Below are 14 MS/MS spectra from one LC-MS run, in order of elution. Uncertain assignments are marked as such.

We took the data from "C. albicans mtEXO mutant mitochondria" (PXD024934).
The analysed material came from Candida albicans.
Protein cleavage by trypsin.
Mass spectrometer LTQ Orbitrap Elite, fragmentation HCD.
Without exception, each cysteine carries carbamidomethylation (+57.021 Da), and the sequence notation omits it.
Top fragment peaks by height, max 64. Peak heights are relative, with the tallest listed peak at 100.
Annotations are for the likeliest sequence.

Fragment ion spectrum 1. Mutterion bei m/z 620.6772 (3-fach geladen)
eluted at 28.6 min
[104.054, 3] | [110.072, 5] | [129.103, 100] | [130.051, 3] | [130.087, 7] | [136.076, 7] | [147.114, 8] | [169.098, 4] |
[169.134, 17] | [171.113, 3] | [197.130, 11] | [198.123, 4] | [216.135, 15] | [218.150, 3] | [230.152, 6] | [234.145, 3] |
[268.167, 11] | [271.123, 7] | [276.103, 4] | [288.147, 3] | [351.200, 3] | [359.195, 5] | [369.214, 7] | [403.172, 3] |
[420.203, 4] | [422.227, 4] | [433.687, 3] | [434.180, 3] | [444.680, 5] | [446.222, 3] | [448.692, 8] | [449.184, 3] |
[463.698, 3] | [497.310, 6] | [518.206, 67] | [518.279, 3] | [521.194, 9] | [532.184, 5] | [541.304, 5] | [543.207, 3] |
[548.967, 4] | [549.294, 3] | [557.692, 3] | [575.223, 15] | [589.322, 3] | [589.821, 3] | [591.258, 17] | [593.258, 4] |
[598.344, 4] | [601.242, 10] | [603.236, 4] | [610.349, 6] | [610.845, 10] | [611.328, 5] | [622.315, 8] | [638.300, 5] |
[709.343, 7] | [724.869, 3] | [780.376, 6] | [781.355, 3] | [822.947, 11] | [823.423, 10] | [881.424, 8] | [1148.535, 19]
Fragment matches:
  129.103 y1-H2O+
  130.087 y1-NH3+
  147.114 y1+
  198.123 b2-H2O+
  216.135 b2+
  234.145 y2+
  422.227 y4+
  548.967 y17+++
  638.300 y6+
  709.343 y7+
  780.376 y8+
  822.947 y17++
  881.424 y9+
Shortlist: {"SKPVATKPAVTAATDSTSK": "very likely"}
Modifications: none
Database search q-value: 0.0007
Source protein: Eisosome protein 1 (EIS1, A0A1D8PJ10)
Protein positions: 670-688
Organism: Candida albicans

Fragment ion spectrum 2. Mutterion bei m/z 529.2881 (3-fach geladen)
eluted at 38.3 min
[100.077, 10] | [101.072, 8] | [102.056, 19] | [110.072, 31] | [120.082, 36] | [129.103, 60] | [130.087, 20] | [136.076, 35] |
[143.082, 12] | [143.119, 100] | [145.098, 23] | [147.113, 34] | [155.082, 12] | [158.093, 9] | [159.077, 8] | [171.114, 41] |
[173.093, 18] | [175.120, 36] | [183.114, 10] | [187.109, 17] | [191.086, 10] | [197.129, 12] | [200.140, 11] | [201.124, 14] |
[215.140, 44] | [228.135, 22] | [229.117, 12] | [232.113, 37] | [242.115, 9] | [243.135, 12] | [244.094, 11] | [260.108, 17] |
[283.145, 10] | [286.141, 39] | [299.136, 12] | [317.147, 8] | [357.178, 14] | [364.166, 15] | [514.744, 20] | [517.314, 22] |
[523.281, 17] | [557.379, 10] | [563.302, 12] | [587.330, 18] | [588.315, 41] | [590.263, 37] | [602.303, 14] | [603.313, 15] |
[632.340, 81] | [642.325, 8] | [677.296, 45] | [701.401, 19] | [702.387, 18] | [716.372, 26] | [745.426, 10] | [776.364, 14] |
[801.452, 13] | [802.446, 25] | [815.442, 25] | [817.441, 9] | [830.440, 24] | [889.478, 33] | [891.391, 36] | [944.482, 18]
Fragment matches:
  101.072 imm Q
  102.056 imm E
  158.093 y1-NH3+
  175.120 y1+
  514.744 b8++
  523.281 precursor-NH3+++
  557.379 y5+
  642.325 b5+
Shortlist: {"REIQDRDDLVVAR picked at isotope +1": "long shot"}

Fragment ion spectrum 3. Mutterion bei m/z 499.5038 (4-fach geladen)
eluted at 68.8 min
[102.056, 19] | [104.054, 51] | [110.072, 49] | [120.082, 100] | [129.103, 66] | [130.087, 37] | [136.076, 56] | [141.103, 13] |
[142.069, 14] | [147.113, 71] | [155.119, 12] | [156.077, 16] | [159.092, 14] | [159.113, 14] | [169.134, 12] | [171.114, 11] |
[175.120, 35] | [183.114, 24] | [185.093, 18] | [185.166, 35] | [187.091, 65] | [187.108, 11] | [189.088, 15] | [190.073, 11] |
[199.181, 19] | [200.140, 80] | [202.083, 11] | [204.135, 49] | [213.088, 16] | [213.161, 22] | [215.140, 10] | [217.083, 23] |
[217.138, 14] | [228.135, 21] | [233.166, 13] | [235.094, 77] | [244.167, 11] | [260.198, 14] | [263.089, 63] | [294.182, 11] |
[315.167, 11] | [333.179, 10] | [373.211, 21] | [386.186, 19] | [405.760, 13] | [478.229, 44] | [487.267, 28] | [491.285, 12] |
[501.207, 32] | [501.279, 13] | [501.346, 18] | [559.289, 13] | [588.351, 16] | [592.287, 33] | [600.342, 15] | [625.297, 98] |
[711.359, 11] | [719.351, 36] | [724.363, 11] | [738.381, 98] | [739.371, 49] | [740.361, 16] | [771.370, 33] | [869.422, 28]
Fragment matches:
  102.056 imm E
  110.072 imm H
  129.103 y1-H2O+
  130.087 y1-NH3+
  147.113 y1+
  187.108 y2-NH3+
  200.140 a2+
  204.135 y2+
  228.135 b2+
  315.167 b3+
  333.179 y3+
  719.351 y12++
  724.363 b12++
Shortlist: {"INSELPEHLREEVDEGK picked at isotope +1": "very likely"}
Modifications: none
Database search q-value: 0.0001
Source protein: Eisosome protein 1 (EIS1, A0A1D8PJ10)
Protein positions: 600-616
Organism: Candida albicans

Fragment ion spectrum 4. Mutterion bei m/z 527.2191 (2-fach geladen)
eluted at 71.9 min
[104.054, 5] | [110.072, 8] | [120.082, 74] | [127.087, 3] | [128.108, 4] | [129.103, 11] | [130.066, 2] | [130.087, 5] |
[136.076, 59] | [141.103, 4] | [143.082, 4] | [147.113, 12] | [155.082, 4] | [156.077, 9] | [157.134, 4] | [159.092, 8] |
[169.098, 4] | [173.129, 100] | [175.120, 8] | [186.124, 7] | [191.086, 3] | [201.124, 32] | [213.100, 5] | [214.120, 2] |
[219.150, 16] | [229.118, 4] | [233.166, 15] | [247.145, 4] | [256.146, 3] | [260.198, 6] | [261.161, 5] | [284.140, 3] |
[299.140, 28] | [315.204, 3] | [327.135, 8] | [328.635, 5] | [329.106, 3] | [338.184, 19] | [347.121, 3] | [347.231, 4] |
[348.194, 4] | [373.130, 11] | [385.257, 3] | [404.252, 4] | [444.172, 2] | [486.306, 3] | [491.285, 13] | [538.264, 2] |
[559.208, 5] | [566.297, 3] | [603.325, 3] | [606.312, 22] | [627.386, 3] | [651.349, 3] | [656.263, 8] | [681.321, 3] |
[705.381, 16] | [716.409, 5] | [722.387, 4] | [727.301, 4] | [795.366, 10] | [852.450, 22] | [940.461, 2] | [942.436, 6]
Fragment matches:
  110.072 imm H
  136.076 imm Y
  156.077 y1+
  159.092 imm W
  213.100 y2+
  299.140 a2+
  327.135 b2+
  328.635 y5++
  373.130 y3+
  444.172 int(PWC)
  559.208 y4+
  656.263 y5+
  727.301 y6+
Shortlist: {"YYAPWCGH": "very likely"}
Modifications: only the fixed ones
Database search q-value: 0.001
Source protein: protein disulfide-isomerase (PDI1, A0A1D8PR99)
Protein positions: 417-424
Organism: Candida albicans

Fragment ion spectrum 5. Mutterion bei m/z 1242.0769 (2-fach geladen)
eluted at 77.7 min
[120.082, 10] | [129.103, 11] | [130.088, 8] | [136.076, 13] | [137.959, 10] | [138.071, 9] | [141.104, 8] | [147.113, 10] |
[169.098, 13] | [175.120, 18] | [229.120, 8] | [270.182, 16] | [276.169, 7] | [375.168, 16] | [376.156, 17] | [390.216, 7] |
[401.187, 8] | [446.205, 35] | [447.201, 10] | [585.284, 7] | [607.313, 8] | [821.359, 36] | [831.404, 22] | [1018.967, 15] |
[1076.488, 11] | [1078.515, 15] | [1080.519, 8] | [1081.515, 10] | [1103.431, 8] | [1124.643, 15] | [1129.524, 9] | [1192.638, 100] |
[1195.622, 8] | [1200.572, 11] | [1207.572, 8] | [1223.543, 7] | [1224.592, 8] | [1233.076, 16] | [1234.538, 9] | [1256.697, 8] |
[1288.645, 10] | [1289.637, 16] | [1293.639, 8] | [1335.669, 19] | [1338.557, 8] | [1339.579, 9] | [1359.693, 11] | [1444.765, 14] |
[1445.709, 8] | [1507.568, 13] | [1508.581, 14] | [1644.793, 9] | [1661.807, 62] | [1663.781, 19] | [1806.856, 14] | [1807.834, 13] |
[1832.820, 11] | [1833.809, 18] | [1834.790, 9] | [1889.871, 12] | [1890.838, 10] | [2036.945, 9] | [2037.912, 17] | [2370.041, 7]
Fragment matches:
  120.082 imm F
  129.103 y1-H2O+
  130.088 y1-NH3+
  136.076 imm Y
  141.104 a2+
  147.113 y1+
  169.098 b2+
  375.168 int(PYN)
  446.205 b4+
  607.313 y5+
  821.359 b7+
  831.404 y15++
  1018.967 y18++
  1078.515 y10+
  1233.076 precursor-NH3++
  1335.669 y12+
  1644.793 y15-NH3+
  1661.807 y15+
  2036.945 y18+
Shortlist: {"APYNPYDPNDTRPPGGYPSEFK picked at isotope +1": "very likely"}
Modifications: none
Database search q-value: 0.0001
Source protein: Mcu1p (MCU1, Q5AKZ4)
Protein positions: 33-54
Organism: Candida albicans

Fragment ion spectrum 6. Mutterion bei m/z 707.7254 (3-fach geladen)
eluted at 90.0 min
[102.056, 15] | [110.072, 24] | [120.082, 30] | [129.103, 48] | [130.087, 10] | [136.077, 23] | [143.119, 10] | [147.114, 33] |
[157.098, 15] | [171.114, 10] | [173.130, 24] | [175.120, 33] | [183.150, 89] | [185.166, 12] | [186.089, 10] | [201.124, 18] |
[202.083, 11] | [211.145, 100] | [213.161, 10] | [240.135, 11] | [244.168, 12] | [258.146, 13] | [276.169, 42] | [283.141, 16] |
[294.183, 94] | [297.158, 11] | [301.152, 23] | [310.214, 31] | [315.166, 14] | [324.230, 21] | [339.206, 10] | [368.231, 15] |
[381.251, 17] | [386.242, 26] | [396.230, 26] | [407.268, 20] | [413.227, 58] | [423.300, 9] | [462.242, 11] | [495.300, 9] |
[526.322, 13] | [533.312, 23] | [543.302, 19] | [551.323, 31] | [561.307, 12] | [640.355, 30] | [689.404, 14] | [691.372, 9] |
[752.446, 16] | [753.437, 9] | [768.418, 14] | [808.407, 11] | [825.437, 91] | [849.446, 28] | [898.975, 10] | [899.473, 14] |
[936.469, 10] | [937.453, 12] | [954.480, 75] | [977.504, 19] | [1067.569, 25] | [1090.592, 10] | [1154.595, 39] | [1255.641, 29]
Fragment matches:
  102.056 imm E
  110.072 imm H
  143.119 int(VA-CO)
  171.114 int(VA)
  173.130 int(SL-CO)
  175.120 y1+
  183.150 a2+
  185.166 int(IV-CO)
  186.089 int(AN)
  201.124 int(SL)
  202.083 int(NS)
  211.145 b2+
  213.161 int(IV)
  240.135 int(SGL-H2O)
  258.146 int(SGL)
  276.169 y2+
  310.214 int(PIV)
  324.230 b3+
  381.251 int(PIVA)
  413.227 y3+
  423.300 b4+
  640.355 y5+
  752.446 b8+
  768.418 y6+
  808.407 y7-NH3+
  825.437 y7+
  849.446 y16++
  898.975 y17++
  899.473 y17++ isotope
  936.469 y8-H2O+
  937.453 y8-NH3+
  954.480 y8+
  1067.569 y9+
  1154.595 y10+
  1255.641 y11+
Shortlist: {"IPIVANSGLTSLEGQNIHTR picked at isotope +1": "very likely"}
Modifications: none
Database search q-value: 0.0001

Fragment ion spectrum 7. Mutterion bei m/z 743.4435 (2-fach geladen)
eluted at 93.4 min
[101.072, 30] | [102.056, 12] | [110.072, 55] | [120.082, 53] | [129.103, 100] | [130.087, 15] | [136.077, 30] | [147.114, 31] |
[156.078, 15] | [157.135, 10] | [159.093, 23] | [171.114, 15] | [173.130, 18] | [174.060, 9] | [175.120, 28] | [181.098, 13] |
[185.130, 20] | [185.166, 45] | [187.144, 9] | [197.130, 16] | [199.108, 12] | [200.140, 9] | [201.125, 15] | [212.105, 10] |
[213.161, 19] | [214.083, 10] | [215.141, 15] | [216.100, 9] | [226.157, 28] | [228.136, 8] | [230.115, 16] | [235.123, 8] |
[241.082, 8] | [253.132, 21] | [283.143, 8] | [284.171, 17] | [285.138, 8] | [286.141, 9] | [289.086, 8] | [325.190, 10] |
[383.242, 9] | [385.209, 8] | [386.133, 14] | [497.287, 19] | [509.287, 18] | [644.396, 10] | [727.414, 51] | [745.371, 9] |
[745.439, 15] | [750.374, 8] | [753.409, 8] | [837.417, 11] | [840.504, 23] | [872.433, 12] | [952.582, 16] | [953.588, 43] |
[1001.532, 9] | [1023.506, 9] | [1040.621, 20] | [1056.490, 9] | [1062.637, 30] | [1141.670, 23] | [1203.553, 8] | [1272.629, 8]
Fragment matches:
  101.072 imm Q
  102.056 imm E
  175.120 y1+
  187.144 a2+
  197.130 b2-H2O+
  215.141 b2+
  325.190 b3-H2O+
  727.414 y6+
  840.504 y7+
  953.588 y8+
  1040.621 y9+
  1141.670 y10+
Shortlist: {"ITQTSILPLNEVR picked at isotope +2": "very likely"}
Modifications: none
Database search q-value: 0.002
Source protein: Pea2p (PEA2, A0A1D8PEX7)
Protein positions: 173-185
Organism: Candida albicans

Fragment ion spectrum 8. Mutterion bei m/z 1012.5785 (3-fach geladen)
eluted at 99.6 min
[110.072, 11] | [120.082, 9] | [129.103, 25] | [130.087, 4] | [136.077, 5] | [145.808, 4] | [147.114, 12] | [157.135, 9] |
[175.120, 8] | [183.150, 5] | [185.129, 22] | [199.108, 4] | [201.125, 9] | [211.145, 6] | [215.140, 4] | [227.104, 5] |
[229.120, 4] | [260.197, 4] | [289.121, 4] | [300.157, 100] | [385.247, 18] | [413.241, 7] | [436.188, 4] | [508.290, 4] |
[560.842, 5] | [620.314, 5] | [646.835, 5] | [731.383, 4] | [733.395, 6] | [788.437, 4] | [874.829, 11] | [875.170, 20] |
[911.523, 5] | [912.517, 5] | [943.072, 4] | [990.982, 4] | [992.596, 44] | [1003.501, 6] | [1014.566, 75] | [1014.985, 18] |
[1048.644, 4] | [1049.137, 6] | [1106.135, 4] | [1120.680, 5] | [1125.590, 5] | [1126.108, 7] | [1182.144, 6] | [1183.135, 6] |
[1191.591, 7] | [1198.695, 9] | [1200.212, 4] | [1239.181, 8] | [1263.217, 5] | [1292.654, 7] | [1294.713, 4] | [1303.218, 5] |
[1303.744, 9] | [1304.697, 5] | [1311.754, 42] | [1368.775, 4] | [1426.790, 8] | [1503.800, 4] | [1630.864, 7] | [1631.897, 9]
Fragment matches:
  110.072 imm H
  129.103 y1-H2O+
  130.087 y1-NH3+
  147.114 y1+
  157.135 a2+
  183.150 int(LP-CO)
  185.129 b2+
  199.108 int(PE-CO)
  201.125 int(DL-CO)
  211.145 int(LP)
  227.104 int(PE)
  229.120 int(DL)
  260.197 y2+
  300.157 b3+
  385.247 a4+
  413.241 b4+
  560.842 y10++
  620.314 int(PSGHLQ)
  992.596 y9+
  1048.644 y19++
  1049.137 y19++ isotope
  1106.135 y20++
  1120.680 y10+
  1198.695 y22++
  1263.217 y23++
  1303.218 y24-NH3++
  1311.754 y24++
  1503.800 b14+
Shortlist: {"LADLPEGQDIVRPVSNPLKPSGHLQILK picked at isotope +1": "very likely"}
Modifications: none
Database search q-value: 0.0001
Source protein: dihydroxy-acid dehydratase (ILV3, Q5AJY2)
Protein positions: 386-413
Organism: Candida albicans

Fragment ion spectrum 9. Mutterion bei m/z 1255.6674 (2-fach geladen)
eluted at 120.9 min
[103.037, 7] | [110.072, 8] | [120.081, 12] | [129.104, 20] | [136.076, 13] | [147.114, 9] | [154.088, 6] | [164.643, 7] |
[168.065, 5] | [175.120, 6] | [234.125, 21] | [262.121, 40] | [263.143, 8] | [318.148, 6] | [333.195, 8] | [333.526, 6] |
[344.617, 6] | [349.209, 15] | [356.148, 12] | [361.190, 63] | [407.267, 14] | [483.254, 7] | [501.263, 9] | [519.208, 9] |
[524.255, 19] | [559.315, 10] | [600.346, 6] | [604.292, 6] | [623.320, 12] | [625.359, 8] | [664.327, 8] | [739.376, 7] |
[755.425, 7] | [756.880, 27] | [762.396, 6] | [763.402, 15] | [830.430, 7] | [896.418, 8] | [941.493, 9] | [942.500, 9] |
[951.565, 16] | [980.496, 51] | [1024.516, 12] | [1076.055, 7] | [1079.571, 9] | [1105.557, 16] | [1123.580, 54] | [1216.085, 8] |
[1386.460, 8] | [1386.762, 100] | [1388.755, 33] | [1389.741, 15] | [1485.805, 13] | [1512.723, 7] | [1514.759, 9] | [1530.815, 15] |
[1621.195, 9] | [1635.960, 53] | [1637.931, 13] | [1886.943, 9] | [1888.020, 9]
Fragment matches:
  120.081 imm F
  129.104 y1-H2O+
  136.076 imm Y
  147.114 y1+
  234.125 a2+
  262.121 b2+
  263.143 int(VY)
  333.195 a3+
  349.209 y3+
  356.148 int(PEE)
  361.190 b3+
  407.267 int(VPPL)
  519.208 int(PEEY)
  524.255 b4+
  623.320 b5+
  625.359 y5+
  896.418 b8+
  980.496 y8+
  1024.516 b9+
  1079.571 y9+
  1105.557 b10-H2O+
  1123.580 b10+
  1386.762 y12+
  1485.805 y13+
Shortlist: {"NFVYVSADKVPPLVPEEYITTK picked at isotope +1": "near certain"}
Modifications: none
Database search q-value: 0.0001
Source protein: Ubiquinone biosynthesis protein (CAALFM_C700300WA, A0A1D8PQJ9)
Protein positions: 148-169
Organism: Candida albicans

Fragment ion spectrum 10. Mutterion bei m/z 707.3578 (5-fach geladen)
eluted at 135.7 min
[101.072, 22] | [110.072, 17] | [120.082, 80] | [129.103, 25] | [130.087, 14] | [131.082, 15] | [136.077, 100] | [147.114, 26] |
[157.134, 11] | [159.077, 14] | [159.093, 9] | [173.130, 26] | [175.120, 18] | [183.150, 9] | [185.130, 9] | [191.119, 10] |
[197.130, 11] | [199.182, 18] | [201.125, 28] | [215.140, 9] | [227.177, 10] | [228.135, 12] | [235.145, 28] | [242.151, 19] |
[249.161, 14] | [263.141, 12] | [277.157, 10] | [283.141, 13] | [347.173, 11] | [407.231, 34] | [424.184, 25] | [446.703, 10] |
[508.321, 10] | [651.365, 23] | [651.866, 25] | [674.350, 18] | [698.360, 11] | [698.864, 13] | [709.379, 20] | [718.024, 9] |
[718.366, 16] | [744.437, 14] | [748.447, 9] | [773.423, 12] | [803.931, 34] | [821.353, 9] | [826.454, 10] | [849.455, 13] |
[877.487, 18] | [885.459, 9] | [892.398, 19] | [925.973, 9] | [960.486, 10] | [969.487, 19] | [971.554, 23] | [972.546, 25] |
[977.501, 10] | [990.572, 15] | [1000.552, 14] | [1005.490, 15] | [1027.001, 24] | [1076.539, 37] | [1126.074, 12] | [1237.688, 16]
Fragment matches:
  101.072 imm Q
  110.072 imm H
  120.082 imm F
  136.077 imm Y
  175.120 y1+
  446.703 b8++
  709.379 y11-NH3++
  718.024 y18+++
  821.353 b7+
  892.398 b8+
  925.973 y15++
  960.486 y16-H2O++
  969.487 y16++
  1005.490 b9+
  1027.001 y17++
  1076.539 y18++
  1126.074 y19++
Shortlist: {"HYFTGTNALIYVVDSSDVDRLEESKQELFR picked at isotope +1": "very likely"}
Modifications: none
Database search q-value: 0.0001
Source protein: Arf3p (ARF3, A0A1D8PJ64)
Protein positions: 76-105
Organism: Candida albicans

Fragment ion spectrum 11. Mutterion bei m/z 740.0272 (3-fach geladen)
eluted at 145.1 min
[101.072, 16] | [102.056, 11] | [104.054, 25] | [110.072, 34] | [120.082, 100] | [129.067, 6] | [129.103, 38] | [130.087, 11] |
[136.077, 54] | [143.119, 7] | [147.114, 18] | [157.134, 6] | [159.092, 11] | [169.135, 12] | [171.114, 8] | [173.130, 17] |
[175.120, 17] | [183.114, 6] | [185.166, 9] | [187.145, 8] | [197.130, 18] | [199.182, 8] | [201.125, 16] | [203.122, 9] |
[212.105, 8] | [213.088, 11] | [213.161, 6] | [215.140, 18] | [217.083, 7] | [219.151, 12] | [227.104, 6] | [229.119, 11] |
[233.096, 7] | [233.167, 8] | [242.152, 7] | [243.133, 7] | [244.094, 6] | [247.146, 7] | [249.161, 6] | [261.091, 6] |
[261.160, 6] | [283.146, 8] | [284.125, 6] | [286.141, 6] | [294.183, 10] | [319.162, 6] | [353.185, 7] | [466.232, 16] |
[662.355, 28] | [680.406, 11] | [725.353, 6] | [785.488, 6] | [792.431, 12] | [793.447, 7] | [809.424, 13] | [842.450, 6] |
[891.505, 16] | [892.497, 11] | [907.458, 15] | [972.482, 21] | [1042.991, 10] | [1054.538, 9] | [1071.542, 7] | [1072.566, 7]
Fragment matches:
  104.054 imm M
  120.082 imm F
  129.103 y1-H2O+
  130.087 y1-NH3+
  136.077 imm Y
  147.114 y1+
  286.141 int(N[Deamidated]GI)
  319.162 y3+
  466.232 y4+
  662.355 y6+
  809.424 y7+
  972.482 y8+
  1054.538 y9-NH3+
Shortlist: {"ANKDDSVN[Deamidated]GIMVYFPVFGDK picked at isotope +1": "likely", "AN[Deamidated]KDDSVNGIMVYFPVFGDK picked at isotope +1": "long shot"}
Source protein: Methylenetetrahydrofolate dehydrogenase [NAD(+)] (CAALFM_C404720WA, A0A1D8PM44)
Protein positions: 81-100
Organism: Candida albicans

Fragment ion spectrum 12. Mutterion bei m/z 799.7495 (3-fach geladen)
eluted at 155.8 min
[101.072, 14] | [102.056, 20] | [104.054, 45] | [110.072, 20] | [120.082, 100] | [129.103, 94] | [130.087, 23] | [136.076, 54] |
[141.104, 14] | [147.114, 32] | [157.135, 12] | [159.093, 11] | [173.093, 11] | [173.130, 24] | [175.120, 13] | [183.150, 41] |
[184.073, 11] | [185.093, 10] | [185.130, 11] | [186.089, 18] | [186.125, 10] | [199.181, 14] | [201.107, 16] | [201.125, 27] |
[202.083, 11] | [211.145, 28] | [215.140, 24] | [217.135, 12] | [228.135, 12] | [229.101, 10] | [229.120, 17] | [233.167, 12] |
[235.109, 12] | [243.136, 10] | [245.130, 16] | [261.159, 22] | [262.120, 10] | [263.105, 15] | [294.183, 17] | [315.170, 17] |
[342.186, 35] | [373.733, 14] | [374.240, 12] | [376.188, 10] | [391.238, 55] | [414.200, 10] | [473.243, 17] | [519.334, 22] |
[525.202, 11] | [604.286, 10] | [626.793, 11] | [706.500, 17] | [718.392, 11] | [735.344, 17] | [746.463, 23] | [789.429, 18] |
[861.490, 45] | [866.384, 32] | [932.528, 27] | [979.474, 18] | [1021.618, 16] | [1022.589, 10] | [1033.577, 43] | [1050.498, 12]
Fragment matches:
  104.054 imm M
  120.082 imm F
  129.103 y1-H2O+
  130.087 y1-NH3+
  147.114 y1+
  157.135 int(LA-CO)
  173.093 int(TA)
  173.130 int(SL-CO)
  183.150 int(PI-CO)
  184.073 int(NS-H2O)
  185.130 int(LA)
  186.089 int(AN)
  201.107 a2+
  201.125 int(SL)
  202.083 int(NS)
  211.145 int(PI)
  215.140 int(LT)
  217.135 int(PF-CO)
  228.135 int(GGI)
  229.101 b2+
  229.120 int(DL)
  235.109 int(FD-CO)
  245.130 int(PF)
  263.105 int(FD)
  294.183 y2+
  315.170 int(NSL)
  342.186 b3+
  373.733 y7++
  376.188 int(IFD)
  391.238 y3+
  414.200 int(DLAN)
  473.243 int(PIFD)
  519.334 y4+
  525.202 int(FDFD)
  604.286 b5+
  735.344 int(PIFDFD)
  746.463 y7+
  861.490 y8+
  866.384 b7+
  932.528 y9+
  979.474 b8+
  1033.577 y10+
  1050.498 b9+
Shortlist: {"MPIFDFDLANSLTAN[Deamidated]GGIKPFK": "near certain"}
Modifications: deamidation on N15
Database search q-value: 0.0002
Source protein: Small ribosomal subunit protein mS29 (CAALFM_C602370CA, A0A1D8PPW1)
Protein positions: 388-409
Organism: Candida albicans

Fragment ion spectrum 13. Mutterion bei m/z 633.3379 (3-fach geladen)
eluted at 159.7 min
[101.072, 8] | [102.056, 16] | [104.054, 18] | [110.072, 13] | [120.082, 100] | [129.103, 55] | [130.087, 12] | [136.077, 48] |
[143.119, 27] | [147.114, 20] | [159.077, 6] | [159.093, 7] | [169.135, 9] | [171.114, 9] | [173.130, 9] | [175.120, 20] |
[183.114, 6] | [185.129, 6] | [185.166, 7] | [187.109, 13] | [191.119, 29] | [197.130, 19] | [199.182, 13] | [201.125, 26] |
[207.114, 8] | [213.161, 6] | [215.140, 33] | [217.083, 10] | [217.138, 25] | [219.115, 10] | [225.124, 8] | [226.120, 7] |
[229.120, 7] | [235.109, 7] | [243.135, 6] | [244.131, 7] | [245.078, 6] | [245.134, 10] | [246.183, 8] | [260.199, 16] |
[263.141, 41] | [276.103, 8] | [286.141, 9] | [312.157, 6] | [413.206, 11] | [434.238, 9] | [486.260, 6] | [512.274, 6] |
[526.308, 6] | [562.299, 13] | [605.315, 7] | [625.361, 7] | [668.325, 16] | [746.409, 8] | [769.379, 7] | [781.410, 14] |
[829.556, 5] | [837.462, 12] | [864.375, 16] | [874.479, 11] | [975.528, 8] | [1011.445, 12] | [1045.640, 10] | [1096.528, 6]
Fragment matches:
  101.072 imm Q
  102.056 imm E
  104.054 imm M
  120.082 imm F
  175.120 y1+
  217.138 a2+
  245.134 b2+
  434.238 y4+
  562.299 y5+
  874.479 y9+
  975.528 y10+
Shortlist: {"MLSFLTEVTGAIAQTSAR picked at isotope +2": "very likely"}
Modifications: none
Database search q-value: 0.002
Source protein: 3-hydroxy-3-methylglutaryl-coenzyme A reductase 1 (HMG1, A0A1D8PD39)
Protein positions: 1-18
Organism: Candida albicans

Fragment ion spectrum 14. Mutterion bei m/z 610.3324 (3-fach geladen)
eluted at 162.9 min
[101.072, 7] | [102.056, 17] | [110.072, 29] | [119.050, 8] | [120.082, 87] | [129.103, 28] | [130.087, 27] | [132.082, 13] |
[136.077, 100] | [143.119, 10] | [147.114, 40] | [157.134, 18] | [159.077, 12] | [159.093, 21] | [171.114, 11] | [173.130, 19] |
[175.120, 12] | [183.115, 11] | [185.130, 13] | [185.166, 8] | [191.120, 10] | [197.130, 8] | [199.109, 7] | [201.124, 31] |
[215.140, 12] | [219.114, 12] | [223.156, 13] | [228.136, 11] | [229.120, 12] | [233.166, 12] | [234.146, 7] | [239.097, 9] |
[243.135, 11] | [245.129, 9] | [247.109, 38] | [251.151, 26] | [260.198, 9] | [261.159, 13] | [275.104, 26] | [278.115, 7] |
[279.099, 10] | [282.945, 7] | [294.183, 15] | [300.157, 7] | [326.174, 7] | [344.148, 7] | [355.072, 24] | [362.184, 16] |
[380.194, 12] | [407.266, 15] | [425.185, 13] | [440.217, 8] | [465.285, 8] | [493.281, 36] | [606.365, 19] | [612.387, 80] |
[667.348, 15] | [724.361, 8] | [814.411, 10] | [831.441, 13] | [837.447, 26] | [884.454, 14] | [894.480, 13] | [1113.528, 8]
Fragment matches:
  102.056 imm E
  110.072 imm H
  120.082 imm F
  129.103 y1-H2O+
  130.087 y1-NH3+
  136.077 imm Y
  147.114 y1+
  201.124 int(DI-CO)
  215.140 int(LE-CO)
  223.156 a2+
  228.136 int(IN)
  229.120 int(DI)
  233.166 int(FL-CO)
  243.135 int(LE)
  251.151 b2+
  260.198 y2+
  261.159 int(FL)
  278.115 int(NY)
  279.099 int(YD)
  362.184 b3-H2O+
  380.194 b3+
  407.266 y3+
  425.185 int(NYF)
  465.285 a4+
  493.281 b4+
  606.365 b5+
  814.411 y6-NH3+
  831.441 y6+
  837.447 y13-NH3++
  884.454 b7+
Shortlist: {"HLEIIYDINYFFLK picked at isotope +1": "near certain"}
Modifications: none
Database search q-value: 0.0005
Source protein: Alpha-1,4 glucan phosphorylase (GPH1, A0A1D8PQQ3)
Protein positions: 447-460
Organism: Candida albicans